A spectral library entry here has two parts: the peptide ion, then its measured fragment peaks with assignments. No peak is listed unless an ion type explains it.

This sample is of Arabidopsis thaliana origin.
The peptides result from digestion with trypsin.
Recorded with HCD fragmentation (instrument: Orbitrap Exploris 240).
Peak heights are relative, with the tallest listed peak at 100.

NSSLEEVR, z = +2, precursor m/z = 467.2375
158.093 [12] (y1-17)
174.087 [72] (a2)
175.122 [36] (y1)
185.057 [13] (b2-17)
202.084 [52] (b2)
274.190 [46] (y2)
403.229 [31] (y3)
532.272 [71] (y4)
645.355 [75] (y5)
732.393 [100] (y6)
819.410 [39] (y7)
Assignment confidence: almost certain, 99%

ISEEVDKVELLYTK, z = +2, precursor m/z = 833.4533
129.103 [96] (y1-18)
130.087 [35] (y1-17)
136.076 [100] (Y immonium)
147.113 [83] (y1)
173.128 [36] (a2)
183.113 [22] (b2-18)
201.123 [33] (b2)
230.150 [17] (y2-18)
248.161 [96] (y2)
312.156 [38] (b3-18)
346.124 [29] (int. SEE)
411.225 [60] (y3)
445.194 [17] (int. SEEV)
459.211 [28] (b4)
524.309 [23] (y4)
637.389 [16] (y5)
766.430 [16] (y6)
768.411 [17] (y13-17^2)
776.907 [14] (y13^2)
824.947 [24] (p-17^2)
865.508 [21] (y7)
1029.506 [15] (b9)
1108.637 [25] (y9)
1142.591 [15] (b10)
Assignment confidence: almost certain, 99%